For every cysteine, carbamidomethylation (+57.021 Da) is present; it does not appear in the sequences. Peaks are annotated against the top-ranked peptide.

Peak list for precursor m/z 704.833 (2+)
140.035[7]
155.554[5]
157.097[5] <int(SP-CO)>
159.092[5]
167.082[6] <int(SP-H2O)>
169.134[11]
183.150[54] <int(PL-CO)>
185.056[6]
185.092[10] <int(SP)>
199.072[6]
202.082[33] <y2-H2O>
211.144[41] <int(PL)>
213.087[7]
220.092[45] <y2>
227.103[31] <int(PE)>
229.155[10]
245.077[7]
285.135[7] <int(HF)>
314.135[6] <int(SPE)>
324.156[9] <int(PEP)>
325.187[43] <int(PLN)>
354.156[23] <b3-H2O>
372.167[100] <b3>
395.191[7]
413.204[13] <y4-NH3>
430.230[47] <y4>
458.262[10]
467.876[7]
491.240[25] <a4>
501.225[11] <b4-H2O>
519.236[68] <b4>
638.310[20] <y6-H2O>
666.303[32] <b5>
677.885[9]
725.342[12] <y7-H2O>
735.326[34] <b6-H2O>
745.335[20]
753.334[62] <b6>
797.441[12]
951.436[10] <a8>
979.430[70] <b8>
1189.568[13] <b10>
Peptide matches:
* AYHFFSPEPLNS [confident]
Mods: none | Elemental formula: C67H89N15O19 | Calculated mass: 1407.6459 Da | Matched intensity: 87% | Backbone bonds with an ion: 6 of 11 | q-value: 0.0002 | Protein: Membrane-spanning 4-domains subfamily A member 6D (Ms4a6d, Q99N07) | Species: Mus musculus | Neutral mass: 1407.651 Da | Order not fixed by the main ion series: A1-H3, P7-E8, P9-L10, N11-S12

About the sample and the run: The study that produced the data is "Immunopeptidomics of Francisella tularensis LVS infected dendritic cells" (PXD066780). MHC-II (I-Ab) complexes were immunoprecipitated with Y-3P antibody, acid-eluted and cleaned by SCX and C18 solid-phase extraction. Bacterial pellets were lysed in SDC and digested with Lys-C/trypsin. Nano-LC C18 reversed phase with positive-mode HCD DDA on a Q Exactive. Protease digestion: not performed. The instrument used was Q Exactive.